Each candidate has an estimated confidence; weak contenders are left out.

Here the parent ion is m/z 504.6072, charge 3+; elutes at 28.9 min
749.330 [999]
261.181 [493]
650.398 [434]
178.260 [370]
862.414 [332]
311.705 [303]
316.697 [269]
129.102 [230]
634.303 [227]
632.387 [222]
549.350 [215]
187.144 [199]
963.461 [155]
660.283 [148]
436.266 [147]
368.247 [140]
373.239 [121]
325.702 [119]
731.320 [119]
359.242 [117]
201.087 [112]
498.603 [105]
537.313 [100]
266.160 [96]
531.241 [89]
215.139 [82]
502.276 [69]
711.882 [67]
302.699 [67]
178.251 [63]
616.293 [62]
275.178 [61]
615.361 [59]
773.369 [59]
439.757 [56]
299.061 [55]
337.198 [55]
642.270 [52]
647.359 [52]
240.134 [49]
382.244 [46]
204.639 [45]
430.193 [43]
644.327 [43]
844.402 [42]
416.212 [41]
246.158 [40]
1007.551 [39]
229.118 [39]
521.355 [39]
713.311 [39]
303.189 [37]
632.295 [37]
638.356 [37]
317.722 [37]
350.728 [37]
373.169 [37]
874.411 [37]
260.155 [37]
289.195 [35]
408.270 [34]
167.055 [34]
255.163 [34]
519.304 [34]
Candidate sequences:
  HKAVLTIDEKGTEA (confident, 99%)
PTMs: none
Formula: C65H110N18O23
Precursor mass error: +0.4 ppm
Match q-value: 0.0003
Protein: Alpha-1-antitrypsin (SERPINA1, P01009)
Marked peaks: 749.330 is y(7)+ | 650.398 is b(6)+ | 862.414 is y(8)+ | 316.697 is b(6)-H2O++ | 634.303 is y(6)+ | 632.387 is b(6)-H2O+ | 549.350 is b(5)+ | 187.144 is int. LT-CO | 963.461 is y(9)+ | 436.266 is b(4)+ | 373.239 is b(7)-H2O++ | 325.702 is b(6)++ | 731.320 is y(7)-H2O+ | 201.087 is y(2)-H2O+ | 498.603 is parent-H2O+++ | 266.160 is b(2)+ | 215.139 is int. LT | 711.882 is b(13)++ | 616.293 is y(6)-H2O+ | 275.178 is b(5)++ | 439.757 is b(8)++ | 337.198 is b(3)+ | 647.359 is b(12)++ | 382.244 is b(7)++ | 430.193 is int. DEKG | 844.402 is y(8)-H2O+ | 416.212 is int. EKGT | 1007.551 is b(9)+ | 229.118 is int. ID | 521.355 is a(5)+ | 638.356 is b(12)-H2O++ | 373.169 is int. DEK | 408.270 is a(4)+

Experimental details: The sample was obtained from Homo sapiens. The sample: material: brain tumor tissue; clinical group: medulloblastoma; extract: HLA class II immunoprecipitation (Tü39 and L243). The peptides were analyzed without enzymatic digestion. Precursors were fragmented using HCD; instrument: Orbitrap Fusion Lumos.